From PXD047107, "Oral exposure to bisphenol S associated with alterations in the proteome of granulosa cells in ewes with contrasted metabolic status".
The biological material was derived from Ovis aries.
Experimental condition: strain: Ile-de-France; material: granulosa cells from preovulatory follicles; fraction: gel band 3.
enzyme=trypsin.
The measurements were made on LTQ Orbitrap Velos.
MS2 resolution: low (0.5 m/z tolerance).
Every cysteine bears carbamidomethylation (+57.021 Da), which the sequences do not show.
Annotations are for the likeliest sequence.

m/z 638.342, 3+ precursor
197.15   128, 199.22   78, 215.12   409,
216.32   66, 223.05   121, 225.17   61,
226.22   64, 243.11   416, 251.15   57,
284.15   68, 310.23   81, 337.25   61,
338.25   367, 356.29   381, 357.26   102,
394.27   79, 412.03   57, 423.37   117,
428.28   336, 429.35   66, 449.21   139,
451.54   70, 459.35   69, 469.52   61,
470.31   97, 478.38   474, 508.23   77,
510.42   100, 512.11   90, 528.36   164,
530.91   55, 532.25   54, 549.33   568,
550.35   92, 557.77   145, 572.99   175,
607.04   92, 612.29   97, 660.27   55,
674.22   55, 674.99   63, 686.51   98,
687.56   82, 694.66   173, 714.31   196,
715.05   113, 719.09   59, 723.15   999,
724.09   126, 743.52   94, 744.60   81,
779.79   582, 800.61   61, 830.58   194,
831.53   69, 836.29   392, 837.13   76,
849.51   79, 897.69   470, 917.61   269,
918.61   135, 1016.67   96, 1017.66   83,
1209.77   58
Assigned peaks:
- 478.38: y_4
- 549.33: y_5 +A
- 686.51: y_6 +H
- 743.52: y_7 +G
- 830.58: y_8 +S
- 917.61: y_9 +S
- 459.35: y_9^2
- 1016.67: y_10 +V
- 572.99: y_11^2 +K
- 694.66: y_13^2 +NE
- 723.15: y_14^2 +G
- 779.79: y_15^2 +I
- 836.29: y_16^2 +L
- 557.77: y_16^3
- 243.11: b_2 +EL
- 356.29: b_3 +L
- 469.52: b_4 +I
- 897.69: b_8
- 449.21: b_8^2
- 225.17: b_2-H2O
- 338.25: b_3-H2O
- 1209.77: b_12-H2O
- 215.12: a_2
- 357.26: b_3 isotope
- 550.35: y_5 isotope
- 831.53: y_8 isotope
- 918.61: y_9 isotope
Assignment: ELLIGNEKVSSGHATTTR
Assignment confidence: confident
Mods: none | Formula: C80H137N25O29 | Monoisotopic mass: 1912.0014 Da | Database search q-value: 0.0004